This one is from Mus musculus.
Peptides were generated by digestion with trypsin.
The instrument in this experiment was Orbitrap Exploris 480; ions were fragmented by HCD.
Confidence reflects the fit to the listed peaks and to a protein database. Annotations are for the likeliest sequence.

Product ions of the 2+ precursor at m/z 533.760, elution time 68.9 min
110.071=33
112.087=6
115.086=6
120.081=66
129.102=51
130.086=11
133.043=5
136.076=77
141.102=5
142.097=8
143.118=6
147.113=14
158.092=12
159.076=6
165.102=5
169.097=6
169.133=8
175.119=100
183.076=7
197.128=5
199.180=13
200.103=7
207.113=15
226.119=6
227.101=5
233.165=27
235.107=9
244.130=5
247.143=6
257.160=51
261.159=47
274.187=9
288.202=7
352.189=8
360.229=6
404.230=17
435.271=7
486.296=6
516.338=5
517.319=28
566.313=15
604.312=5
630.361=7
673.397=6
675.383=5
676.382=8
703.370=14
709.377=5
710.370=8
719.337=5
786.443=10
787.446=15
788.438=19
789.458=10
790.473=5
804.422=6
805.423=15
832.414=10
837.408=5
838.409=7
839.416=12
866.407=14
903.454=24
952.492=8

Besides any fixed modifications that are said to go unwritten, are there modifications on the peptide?
No.

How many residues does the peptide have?
8 residues long.

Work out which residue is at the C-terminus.
R, arginine.

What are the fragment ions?
175.119 → y1 +R
288.202 → y2 +L
435.271 → y3 +F
566.313 → y4 +M
703.370 → y5 +H
352.189 → y5^2
832.414 → y6 +E
235.107 → b2 +AY
158.092 → y1-17
207.113 → a2
110.071 → imm(H)
112.087 → imm(R-17)
120.081 → imm(F)
136.076 → imm(Y)

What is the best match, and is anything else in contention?
AYEHMFLR
Confidence: secure